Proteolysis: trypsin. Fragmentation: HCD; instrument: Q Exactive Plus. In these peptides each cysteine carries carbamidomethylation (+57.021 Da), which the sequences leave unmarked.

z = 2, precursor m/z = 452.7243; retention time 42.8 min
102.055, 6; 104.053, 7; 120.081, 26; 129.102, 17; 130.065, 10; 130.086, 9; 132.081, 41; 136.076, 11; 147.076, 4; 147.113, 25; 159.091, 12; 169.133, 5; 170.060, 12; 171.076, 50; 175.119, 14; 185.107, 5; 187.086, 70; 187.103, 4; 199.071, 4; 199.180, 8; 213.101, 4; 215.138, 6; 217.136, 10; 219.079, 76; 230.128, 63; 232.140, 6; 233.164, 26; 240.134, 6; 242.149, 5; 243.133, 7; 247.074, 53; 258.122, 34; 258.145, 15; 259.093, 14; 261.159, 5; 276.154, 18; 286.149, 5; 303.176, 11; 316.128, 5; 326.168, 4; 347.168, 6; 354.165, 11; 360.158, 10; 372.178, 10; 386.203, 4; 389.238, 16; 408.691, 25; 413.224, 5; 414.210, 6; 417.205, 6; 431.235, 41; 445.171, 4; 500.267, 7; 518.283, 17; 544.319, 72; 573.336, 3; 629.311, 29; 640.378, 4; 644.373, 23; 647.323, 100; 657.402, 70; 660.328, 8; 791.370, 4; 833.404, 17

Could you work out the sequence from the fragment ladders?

Given a precursor m/z of 452.7243 and a charge of 2+, the neutral mass equals 903.434 Da.

Beginning at water plus a proton (19.018), read the y ions from the C-terminus:
y1 147.113: +128.095 = K
y2 276.154: +129.041 = E
y3 389.238: +113.084 = L/I
y4 518.283: +129.045 = E
y5 647.323: +129.040 = E
y6 833.404: +186.081 = W
MH+ minus the last y ion: 71.04 = A

Record: peptide AWEELEK, matched; mass 903.434 Da, calculated. The mass differences alone cannot distinguish L from I.

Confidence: 99%
Interpreted peaks:
* 102.055 = E immonium
* 129.102 = y1-H2O
* 130.086 = y1-NH3
* 147.113 = y1
* 159.091 = W immonium
* 230.128 = a2
* 258.122 = b2
* 258.145 = y2-H2O
* 276.154 = y2
* 354.165 = int EEL-H2O
* 372.178 = int EEL
* 389.238 = y3
* 408.691 = y6-NH3++
* 417.205 = y6++
* 445.171 = int WEE
* 500.267 = y4-H2O
* 518.283 = y4
* 629.311 = y5-H2O
* 647.323 = y5
* 833.404 = y6
Looks chimeric with: DMLLQQR, 2+, precursor 452.24. Ions: y1 175.119, b2 247.074, y2 303.176, b3 360.158, y3 431.235, y4 544.319, y5 657.402